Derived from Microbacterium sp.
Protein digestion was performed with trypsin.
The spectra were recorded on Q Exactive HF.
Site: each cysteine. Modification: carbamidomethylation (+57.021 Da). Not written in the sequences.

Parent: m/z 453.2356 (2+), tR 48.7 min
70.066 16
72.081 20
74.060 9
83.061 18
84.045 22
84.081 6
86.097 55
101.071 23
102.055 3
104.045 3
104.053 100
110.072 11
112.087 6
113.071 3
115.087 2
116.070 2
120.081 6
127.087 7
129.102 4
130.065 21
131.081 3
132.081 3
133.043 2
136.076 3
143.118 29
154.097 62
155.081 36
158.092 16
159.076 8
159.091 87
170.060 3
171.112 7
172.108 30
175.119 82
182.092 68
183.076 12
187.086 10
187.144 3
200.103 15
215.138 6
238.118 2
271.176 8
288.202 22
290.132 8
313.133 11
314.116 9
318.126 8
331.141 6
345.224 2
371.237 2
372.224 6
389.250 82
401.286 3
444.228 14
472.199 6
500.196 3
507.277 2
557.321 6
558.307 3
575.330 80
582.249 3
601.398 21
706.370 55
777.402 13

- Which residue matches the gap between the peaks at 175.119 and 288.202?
  The separation is 113.083, consistent with leucine or isoleucine (L/I) at residue mass 113.084.

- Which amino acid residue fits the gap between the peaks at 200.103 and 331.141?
  The gap is 131.038, which matches methionine (M), residue mass 131.040.

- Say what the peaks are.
  y1	175.119
y2	288.202
y3	389.250
y4	575.330
y5	706.370
y6	777.402
b2	200.103
b3	331.141
y1-17	158.092
y2-17	271.176
y3-18	371.237
y3-17	372.224
y4-18	557.321
y4-17	558.307
b2-18	182.092
b2-17	183.076
b3-18	313.133
b3-17	314.116
b4-17	500.196
a1	101.071
a2	172.108
precursor-18(2+)	444.228
TL-28 internal	187.144
TL internal	215.138
MW-28 internal	290.132
MW internal	318.126
imm(T)	74.060
imm(Q-17)	84.045
imm(L/I)	86.097
imm(M)	104.053
imm(R-17)	112.087
imm(W)	159.091

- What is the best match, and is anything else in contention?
  QAMWTLR [0.99]

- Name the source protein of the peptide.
  Aspartate ammonia-lyase (aspA, A0A147EXX7, Microbacterium testaceum), residues 384 to 390 (shared; other genes: 2).

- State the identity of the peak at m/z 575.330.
  The m/z 575.330 peak is y4, meaning the last 4 residues (WTLR), charge 1+.

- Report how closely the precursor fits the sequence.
  The calculated m/z comes out at 453.2367, for an error of -2.5 ppm.